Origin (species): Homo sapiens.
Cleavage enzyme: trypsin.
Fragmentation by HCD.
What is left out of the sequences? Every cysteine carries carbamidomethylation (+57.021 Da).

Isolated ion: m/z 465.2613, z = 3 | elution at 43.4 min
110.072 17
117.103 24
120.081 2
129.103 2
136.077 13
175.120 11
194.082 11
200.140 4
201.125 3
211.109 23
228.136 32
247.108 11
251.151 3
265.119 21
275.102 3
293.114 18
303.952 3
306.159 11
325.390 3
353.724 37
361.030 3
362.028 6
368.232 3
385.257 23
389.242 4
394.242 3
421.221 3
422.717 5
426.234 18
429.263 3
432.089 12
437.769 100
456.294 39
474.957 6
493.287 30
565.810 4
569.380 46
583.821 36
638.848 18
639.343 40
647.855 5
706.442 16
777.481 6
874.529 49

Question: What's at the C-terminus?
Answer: Arginine (R)

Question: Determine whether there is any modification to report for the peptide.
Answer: The answer is no.

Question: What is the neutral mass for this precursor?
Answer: The neutral mass is 1392.762 Da, from (m/z − 1.00728) × 3.

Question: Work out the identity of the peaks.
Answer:
m/z 175.120: y1 +R
m/z 385.257: y3 +PL
m/z 456.294: y4 +A
m/z 569.380: y5 +L
m/z 706.442: y6 +H
m/z 353.724: y6²⁺
m/z 777.481: y7 +A
m/z 389.242: y7²⁺
m/z 874.529: y8 +P
m/z 437.769: y8²⁺
m/z 583.821: y10²⁺ +YE
m/z 647.855: y11²⁺ +Q
m/z 228.136: b2 +VQ
m/z 368.232: y3-NH3
m/z 493.287: y9-H2O²⁺
m/z 638.848: y11-H2O²⁺
m/z 639.343: y11-NH3²⁺
m/z 211.109: b2-NH3
m/z 200.140: a2
m/z 251.151: internal-HL
m/z 265.119: internal-YE-CO
m/z 275.102: internal-YE-H2O
m/z 293.114: internal-YE
m/z 306.159: internal-PAH
m/z 110.072: imm. H
m/z 136.077: imm. Y

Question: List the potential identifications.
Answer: VQYEPAHLAPLR - 99%